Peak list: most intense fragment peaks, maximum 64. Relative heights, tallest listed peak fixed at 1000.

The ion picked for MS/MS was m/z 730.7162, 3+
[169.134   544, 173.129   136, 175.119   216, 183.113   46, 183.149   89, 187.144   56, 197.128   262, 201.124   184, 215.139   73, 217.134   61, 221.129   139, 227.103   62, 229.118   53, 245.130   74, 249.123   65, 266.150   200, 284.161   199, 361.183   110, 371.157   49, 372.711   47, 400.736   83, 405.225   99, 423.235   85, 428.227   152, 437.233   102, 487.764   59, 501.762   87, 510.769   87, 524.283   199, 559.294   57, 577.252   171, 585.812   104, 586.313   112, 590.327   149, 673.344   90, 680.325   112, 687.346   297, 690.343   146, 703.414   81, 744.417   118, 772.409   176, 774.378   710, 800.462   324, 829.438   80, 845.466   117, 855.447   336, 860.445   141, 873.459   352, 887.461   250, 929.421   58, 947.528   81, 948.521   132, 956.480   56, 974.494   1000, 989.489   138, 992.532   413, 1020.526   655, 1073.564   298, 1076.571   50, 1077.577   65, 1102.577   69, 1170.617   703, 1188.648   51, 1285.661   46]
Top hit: TFRPGGGVTFPVSLSYTFTR
Assignment confidence: almost certain
Modifications: none
Elemental formula: C102H152N26O28
Calculated mass: 2189.1269 Da
Mass error: -0.1 ppm
Cleavages seen: 15 of 19
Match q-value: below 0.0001
Protein: TonB dependent receptor (MXAN_5023, Q1D2E5)
Location: 657-676
Species: Myxococcus xanthus
Observed mass: 2189.127 Da
Residues the ladder does not order: T1-F2, P4-G5, F18-T19
Fragment annotation:
[169.134   544 internal PV-CO, 173.129   136 internal VT-CO, 175.119   216 y1, 183.113   46 internal VT-H2O, 183.149   89 ?, 187.144   56 ?, 197.128   262 internal PV, 201.124   184 internal VT, 215.139   73 ?, 217.134   61 internal FP-CO, 221.129   139 a2, 227.103   62 ?, 229.118   53 ?, 245.130   74 internal FP, 249.123   65 b2, 266.150   200 internal PVS-H2O, 284.161   199 internal PVS, 361.183   110 ?, 371.157   49 ?, 372.711   47 ?, 400.736   83 ?, 405.225   99 b3, 423.235   85 y3, 428.227   152 b9-H2O++, 437.233   102 b9++, 487.764   59 ?, 501.762   87 b10-H2O++, 510.769   87 b10++, 524.283   199 y4, 559.294   57 b5, 577.252   171 ?, 585.812   104 y10++, 586.313   112 y10++ 13C, 590.327   149 ?, 673.344   90 b7, 680.325   112 ?, 687.346   297 y5, 690.343   146 ?, 703.414   81 ?, 744.417   118 a8, 772.409   176 b8, 774.378   710 y6, 800.462   324 ?, 829.438   80 ?, 845.466   117 a9, 855.447   336 b9-H2O, 860.445   141 ?, 873.459   352 b9, 887.461   250 y7, 929.421   58 ?, 947.528   81 ?, 948.521   132 ?, 956.480   56 y8-H2O, 974.494   1000 y8, 989.489   138 ?, 992.532   413 a10, 1020.526   655 b10, 1073.564   298 y9, 1076.571   50 ?, 1077.577   65 ?, 1102.577   69 ?, 1170.617   703 y10, 1188.648   51 ?, 1285.661   46 b13-H2O]
Another precursor seems to contribute: IKDITLTGATVEFPLSITNR [z=3] - y5 590.327, y6 703.414, y7 800.462, y8 947.528, y9 1076.571

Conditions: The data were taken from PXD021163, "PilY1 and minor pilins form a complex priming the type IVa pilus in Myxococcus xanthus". This sample is of Myxococcus xanthus DK 1622 origin. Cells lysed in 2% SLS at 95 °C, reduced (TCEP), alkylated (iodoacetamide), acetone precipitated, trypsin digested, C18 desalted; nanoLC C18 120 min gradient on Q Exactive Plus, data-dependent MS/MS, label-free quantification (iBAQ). Sample details: strain: DK1622 derivative. Digest: trypsin.